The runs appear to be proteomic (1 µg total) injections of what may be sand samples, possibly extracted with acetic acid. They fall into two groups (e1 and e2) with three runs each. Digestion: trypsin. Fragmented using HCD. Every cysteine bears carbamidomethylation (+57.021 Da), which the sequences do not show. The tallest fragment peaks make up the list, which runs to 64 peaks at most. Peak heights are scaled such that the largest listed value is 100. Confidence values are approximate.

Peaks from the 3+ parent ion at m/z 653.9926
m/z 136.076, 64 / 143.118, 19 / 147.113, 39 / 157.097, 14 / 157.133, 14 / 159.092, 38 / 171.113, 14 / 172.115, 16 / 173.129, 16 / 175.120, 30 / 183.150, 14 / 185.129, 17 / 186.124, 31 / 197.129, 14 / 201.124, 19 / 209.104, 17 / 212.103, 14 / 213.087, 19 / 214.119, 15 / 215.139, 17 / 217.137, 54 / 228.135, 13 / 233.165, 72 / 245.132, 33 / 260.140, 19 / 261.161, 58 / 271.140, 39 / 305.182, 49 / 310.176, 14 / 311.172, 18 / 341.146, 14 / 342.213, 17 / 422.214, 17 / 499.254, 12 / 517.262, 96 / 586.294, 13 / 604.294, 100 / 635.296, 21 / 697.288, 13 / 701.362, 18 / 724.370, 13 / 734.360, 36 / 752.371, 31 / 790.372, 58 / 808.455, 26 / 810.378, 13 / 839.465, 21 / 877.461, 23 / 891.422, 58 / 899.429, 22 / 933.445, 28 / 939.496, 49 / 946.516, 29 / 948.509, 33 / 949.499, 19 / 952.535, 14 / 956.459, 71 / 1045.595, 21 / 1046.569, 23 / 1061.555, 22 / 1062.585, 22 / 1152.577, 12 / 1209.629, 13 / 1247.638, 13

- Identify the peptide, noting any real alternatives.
  NVAHSGSVFGLTWSPDGTK [near certain, 99%]

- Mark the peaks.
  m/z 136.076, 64 unknown / 143.118, 19 internal VA-CO / 147.113, 39 y(1) / 157.097, 14 unknown / 157.133, 14 unknown / 159.092, 38 W immonium / 171.113, 14 internal VA / 172.115, 16 unknown / 173.129, 16 unknown / 175.120, 30 unknown / 183.150, 14 unknown / 185.129, 17 unknown / 186.124, 31 a(2) / 197.129, 14 internal LT-H2O / 201.124, 19 unknown / 209.104, 17 internal AH / 212.103, 14 unknown / 213.087, 19 internal PD / 214.119, 15 b(2) / 215.139, 17 internal LT / 217.137, 54 unknown / 228.135, 13 unknown / 233.165, 72 unknown / 245.132, 33 unknown / 260.140, 19 unknown / 261.161, 58 unknown / 271.140, 39 unknown / 305.182, 49 y(3) / 310.176, 14 unknown / 311.172, 18 unknown / 341.146, 14 unknown / 342.213, 17 unknown / 422.214, 17 b(4) / 499.254, 12 y(5)-H2O / 517.262, 96 y(5) / 586.294, 13 unknown / 604.294, 100 y(6) / 635.296, 21 b(7)-H2O / 697.288, 13 unknown / 701.362, 18 unknown / 724.370, 13 a(8) / 734.360, 36 b(8)-H2O / 752.371, 31 b(8) / 790.372, 58 y(7) / 808.455, 26 unknown / 810.378, 13 unknown / 839.465, 21 unknown / 877.461, 23 unknown / 891.422, 58 y(8) / 899.429, 22 unknown / 933.445, 28 unknown / 939.496, 49 unknown / 946.516, 29 unknown / 948.509, 33 unknown / 949.499, 19 unknown / 952.535, 14 unknown / 956.459, 71 b(10) / 1045.595, 21 unknown / 1046.569, 23 unknown / 1061.555, 22 unknown / 1062.585, 22 unknown / 1152.577, 12 b(12)-H2O / 1209.629, 13 unknown / 1247.638, 13 unknown

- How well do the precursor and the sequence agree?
  Calculated m/z 653.9902 implies an error of +3.7 ppm.

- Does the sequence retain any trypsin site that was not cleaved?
  No, none.

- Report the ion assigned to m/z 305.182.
  m/z 305.182 = y(3); the last 3 residues (GTK), charge 1+.

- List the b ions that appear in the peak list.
  b2, b4, b8 and b10.